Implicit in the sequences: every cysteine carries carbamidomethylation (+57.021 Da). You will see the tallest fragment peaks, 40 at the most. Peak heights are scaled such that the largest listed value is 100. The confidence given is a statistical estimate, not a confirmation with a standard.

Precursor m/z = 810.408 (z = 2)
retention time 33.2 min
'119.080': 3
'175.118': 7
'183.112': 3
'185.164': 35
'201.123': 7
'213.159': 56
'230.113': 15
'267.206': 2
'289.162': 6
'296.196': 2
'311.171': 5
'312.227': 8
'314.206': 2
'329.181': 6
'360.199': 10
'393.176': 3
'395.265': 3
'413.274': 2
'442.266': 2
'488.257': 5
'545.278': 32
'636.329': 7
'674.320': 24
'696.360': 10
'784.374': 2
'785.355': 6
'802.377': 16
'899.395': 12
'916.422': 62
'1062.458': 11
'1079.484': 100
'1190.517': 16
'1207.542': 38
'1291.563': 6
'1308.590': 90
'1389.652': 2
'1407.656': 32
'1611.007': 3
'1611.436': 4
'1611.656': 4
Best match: VLVTQYNQEGQANR
Confidence in the match: secure
Chemical formula: C68H110N22O24
Theoretical neutral mass: 1618.8063 Da
Bonds covered: 12 of 13
Protein match: Uncharacterized protein (A0A5K4FCX7)
Protein positions: 558-571
Fragment ions: 175.118: y1, 289.162: y2, 360.199: y3, 488.257: y4, 545.278: y5, 674.320: y6, 802.377: y7, 916.422: y8, 1079.484: y9, 1207.542: y10, 1308.590: y11, 1407.656: y12, 213.159: b2, 312.227: b3, 413.274: b4, 784.374: y7-H2O, 785.355: y7-NH3, 393.176: y7-NH3^2, 899.395: y8-NH3, 1062.458: y9-NH3, 1190.517: y10-NH3, 1291.563: y11-NH3, 1389.652: y12-H2O, 395.265: b4-H2O, 185.164: a2, 183.112: int(VT-H2O), 201.123: int(VT), 230.113: int(TQ), 296.196: int(LVT-H2O), 311.171: int(VTQ-H2O), 314.206: int(LVT), 329.181: int(VTQ), 442.266: int(LVTQ)

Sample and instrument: The analysed material came from Schistosoma mansoni. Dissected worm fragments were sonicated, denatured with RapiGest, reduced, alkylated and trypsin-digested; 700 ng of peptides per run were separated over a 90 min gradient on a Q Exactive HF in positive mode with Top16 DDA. The sample: material: esophageal fragment of adult worm; time: adult, 45 days after mouse infection. Cleavage enzyme: trypsin. What were the spectra measured on? Q Exactive HF.